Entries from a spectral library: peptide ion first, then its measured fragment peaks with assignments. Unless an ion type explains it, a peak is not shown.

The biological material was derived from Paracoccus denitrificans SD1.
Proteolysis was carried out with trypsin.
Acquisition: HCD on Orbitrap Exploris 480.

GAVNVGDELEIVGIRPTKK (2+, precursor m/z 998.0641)
186.124 -- 128 int. VN-CO
214.118 -- 319 int. VN
228.134 -- 211 b3
325.150 -- 105 b4-NH3
342.177 -- 514 b4
413.251 -- 162 a5
424.219 -- 214 b5-NH3
441.246 -- 275 b5
473.308 -- 191 y4
613.298 -- 68 b7
629.409 -- 288 y5
742.494 -- 61 y6
777.945 -- 151 y14++
799.514 -- 630 y7
827.479 -- 141 y15++
838.399 -- 67 b9-NH3
855.422 -- 71 b9
884.501 -- 328 y16++
898.583 -- 375 y8
934.030 -- 235 y17++
989.058 -- 190 p-H2O++
989.555 -- 443 p-NH3++
1011.667 -- 352 y9
1097.548 -- 86 b11
1140.709 -- 406 y10
1196.618 -- 60 b12
1253.801 -- 252 y11
1382.846 -- 224 y12
1497.854 -- 154 y13
1522.818 -- 104 b15
1537.869 -- 71 y14-NH3
1554.885 -- 1000 y14
1653.955 -- 174 y15
1767.996 -- 132 y16
Confidence: very strong

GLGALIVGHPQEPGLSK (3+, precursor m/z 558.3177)
129.102 -- 146 y1-H2O
130.086 -- 74 y1-NH3
143.118 -- 1000 a2
147.113 -- 129 y1
171.113 -- 319 b2
195.088 -- 98 int. GH
199.180 -- 74 int. LI-CO
227.175 -- 55 int. LI
228.134 -- 302 b3
234.145 -- 189 y2
242.150 -- 227 y5-H2O++
271.176 -- 134 a4
294.156 -- 91 int. VGH
299.171 -- 172 b4
355.232 -- 69 int. LGAL
407.241 -- 61 int. IVGH
428.232 -- 75 y8++
496.763 -- 61 y9++
501.303 -- 333 y5
525.272 -- 134 y10++
552.314 -- 79 p-H2O+++
574.806 -- 262 y11++
631.349 -- 305 y12++
687.891 -- 205 y13++
723.409 -- 72 y14++
751.919 -- 370 y15++
855.456 -- 571 y8
1049.535 -- 200 y10
1148.604 -- 139 y11
Confidence: very strong

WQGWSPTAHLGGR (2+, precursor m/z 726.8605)
110.072 -- 71 imm(H)
159.092 -- 917 imm(W)
175.119 -- 82 y1
287.151 -- 67 a2
289.162 -- 201 y3
298.118 -- 374 b2-NH3
315.145 -- 453 b2
372.167 -- 267 b3
402.245 -- 127 y4
404.724 -- 123 y8++
448.244 -- 65 y9++
539.305 -- 138 y5
569.788 -- 110 y11++
610.341 -- 88 y6
624.817 -- 75 y12-H2O++
625.308 -- 148 y12-NH3++
718.348 -- 393 p-NH3++
808.442 -- 782 y8
895.474 -- 690 y9
1081.552 -- 179 y10
1138.575 -- 1000 y11
1249.615 -- 73 y12-NH3
Confidence: very strong

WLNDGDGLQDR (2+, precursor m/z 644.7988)
159.092 -- 731 imm(W)
175.119 -- 324 y1
230.077 -- 38 int. ND
272.175 -- 974 a2
290.146 -- 69 y2
300.172 -- 264 b2
397.187 -- 40 b3-NH3
418.204 -- 119 y3
588.310 -- 474 y5
703.333 -- 44 y6
760.357 -- 451 y7
875.386 -- 276 y8
972.402 -- 123 y9-NH3
989.427 -- 1000 y9
1102.521 -- 199 y10
Confidence: very strong

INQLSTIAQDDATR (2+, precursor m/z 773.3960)
175.119 -- 167 y1
228.134 -- 243 b2
243.108 -- 243 int. NQ
338.182 -- 98 b3-H2O
339.167 -- 73 b3-NH3
347.204 -- 92 y3
356.192 -- 688 b3
462.231 -- 105 y4
469.278 -- 112 b4
577.256 -- 71 y5
650.828 -- 94 y12-H2O++
705.314 -- 205 y6
776.352 -- 828 y7
889.440 -- 262 y8
990.484 -- 334 y9
1077.515 -- 1000 y10
1190.595 -- 370 y11
1318.656 -- 92 y12
Confidence: very strong

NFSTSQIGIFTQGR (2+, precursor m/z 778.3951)
120.081 -- 264 imm(F)
175.119 -- 95 y1
189.087 -- 79 int. ST
216.098 -- 61 int. SQ
232.141 -- 132 y2
234.124 -- 1000 a2
245.092 -- 78 b2-NH3
262.118 -- 681 b2
331.139 -- 146 b3-H2O
349.150 -- 145 b3
360.198 -- 95 y3
432.187 -- 167 b4-H2O
461.247 -- 247 y4
519.221 -- 74 b5-H2O
608.316 -- 558 y5
721.398 -- 147 y6
891.505 -- 648 y8
1002.535 -- 60 y9-NH3
1019.561 -- 340 y9
1106.594 -- 521 y10
1207.641 -- 429 y11
1294.677 -- 728 y12
Confidence: very strong